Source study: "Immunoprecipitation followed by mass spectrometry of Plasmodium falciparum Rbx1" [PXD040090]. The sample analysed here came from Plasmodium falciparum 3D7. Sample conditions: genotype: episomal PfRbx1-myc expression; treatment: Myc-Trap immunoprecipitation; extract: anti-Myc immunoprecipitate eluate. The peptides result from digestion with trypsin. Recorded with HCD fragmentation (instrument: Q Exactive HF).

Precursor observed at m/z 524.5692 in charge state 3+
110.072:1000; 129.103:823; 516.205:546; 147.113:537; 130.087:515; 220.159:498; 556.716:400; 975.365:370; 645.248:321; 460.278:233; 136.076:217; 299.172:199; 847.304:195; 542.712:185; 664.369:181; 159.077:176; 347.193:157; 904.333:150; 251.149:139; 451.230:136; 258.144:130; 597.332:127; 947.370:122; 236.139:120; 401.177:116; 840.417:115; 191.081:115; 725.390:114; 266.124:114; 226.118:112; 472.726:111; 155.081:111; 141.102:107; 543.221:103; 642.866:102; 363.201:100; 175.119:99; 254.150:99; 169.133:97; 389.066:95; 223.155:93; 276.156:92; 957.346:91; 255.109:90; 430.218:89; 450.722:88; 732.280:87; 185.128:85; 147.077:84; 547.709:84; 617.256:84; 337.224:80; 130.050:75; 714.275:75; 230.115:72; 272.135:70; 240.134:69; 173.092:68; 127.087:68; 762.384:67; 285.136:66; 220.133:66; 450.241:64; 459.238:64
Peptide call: DREDESN[Deamidated]GAHLAEK (high)
Formula: C62H98N20O28; Calculated monoisotopic mass: 1570.6859 Da; Mass error: -0.1 ppm; Backbone bonds with an ion: 12 of 13; Residues whose order the peaks leave open: D1-R2
Peak identities: 110.07 [imm H], 129.10 [y1-H2O], 130.09 [y1-NH3], 147.11 [y1], 185.13 [int LA], 223.16 [int HL-CO], 251.15 [int HL], 255.11 [b2-NH3], 258.14 [y2-H2O], 266.12 [int GAH], 272.14 [b2], 276.16 [y2], 299.17 [y5 2+], 347.19 [y3], 363.20 [y7 2+], 401.18 [b3], 451.23 [int HLAE], 460.28 [y4], 516.21 [b4], 547.71 [b10-H2O 2+], 556.72 [b10 2+], 597.33 [y5], 617.26 [a5], 645.25 [b5], 714.28 [b6-H2O], 725.39 [y7], 732.28 [b6], 840.42 [y8], 847.30 [b7], 904.33 [b8], 947.37 [a9], 957.35 [b9-H2O], 975.37 [b9]